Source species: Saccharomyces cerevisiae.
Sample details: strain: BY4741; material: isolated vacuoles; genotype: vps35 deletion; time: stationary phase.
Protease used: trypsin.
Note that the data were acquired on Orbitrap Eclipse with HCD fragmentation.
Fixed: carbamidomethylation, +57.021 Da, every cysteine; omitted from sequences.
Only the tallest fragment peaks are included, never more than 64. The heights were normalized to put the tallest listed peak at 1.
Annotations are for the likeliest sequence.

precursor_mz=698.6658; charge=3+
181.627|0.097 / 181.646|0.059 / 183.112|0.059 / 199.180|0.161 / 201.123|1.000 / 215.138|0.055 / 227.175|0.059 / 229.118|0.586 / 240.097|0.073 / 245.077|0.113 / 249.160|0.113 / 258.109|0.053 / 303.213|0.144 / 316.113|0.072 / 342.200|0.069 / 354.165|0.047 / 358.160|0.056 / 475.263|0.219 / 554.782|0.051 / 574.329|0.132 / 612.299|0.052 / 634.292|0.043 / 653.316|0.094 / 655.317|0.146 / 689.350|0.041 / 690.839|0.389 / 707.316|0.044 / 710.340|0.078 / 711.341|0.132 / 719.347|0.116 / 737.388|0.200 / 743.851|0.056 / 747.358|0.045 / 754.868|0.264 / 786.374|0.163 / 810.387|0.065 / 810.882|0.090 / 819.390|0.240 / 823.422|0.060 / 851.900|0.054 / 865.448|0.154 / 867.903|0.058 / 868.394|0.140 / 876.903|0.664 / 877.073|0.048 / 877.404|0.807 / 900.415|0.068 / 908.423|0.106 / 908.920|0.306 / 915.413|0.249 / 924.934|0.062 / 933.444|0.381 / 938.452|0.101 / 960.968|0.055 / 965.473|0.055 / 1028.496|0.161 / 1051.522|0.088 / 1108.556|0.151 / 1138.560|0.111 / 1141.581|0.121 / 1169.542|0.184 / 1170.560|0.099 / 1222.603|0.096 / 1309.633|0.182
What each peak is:
| m/z | ion |
|---|---|
| 303.213 | y2 |
| 475.263 | y4 |
| 574.329 | y5 |
| 737.388 | y6 |
| 865.448 | y7 |
| 1051.522 | y8 |
| 1108.556 | y9 |
| 554.782 | y9 2+ |
| 1222.603 | y10 |
| 1309.633 | y11 |
| 655.317 | y11 2+ |
| 719.347 | y12 2+ |
| 754.868 | y13 2+ |
| 819.390 | y14 2+ |
| 876.903 | y15 2+ |
| 933.444 | y16 2+ |
| 229.118 | b2 |
| 342.200 | b3 |
| 710.340 | y12-H2O 2+ |
| 810.387 | y14-H2O 2+ |
| 810.882 | y14-NH3 2+ |
| 867.903 | y15-H2O 2+ |
| 868.394 | y15-NH3 2+ |
| 924.934 | y16-NH3 2+ |
| 201.123 | a2 |
| 199.180 | int(LI-CO) |
| 227.175 | int(LI) |
| 245.077 | int(DE) |
| 316.113 | int(DEA) |
| 358.160 | int(IDE) |
| 877.404 | y15 2+ M+1 |
Call: DLIDEAQSNGWQYVGDRK
Chance of being right: 99%
Also possible: nothing close
Elemental formula: C90H136N26O32
Calculated monoisotopic mass: 2092.9814 Da
Precursor mass error: -2.8 ppm
Bond coverage: 14 of 17
From protein: Repressible alkaline phosphatase (PHO8, P11491)
Residues: 239-256
Observed mass: 2092.976 Da
Residues whose order the peaks leave open: D1-L2, G15-D16, R17-K18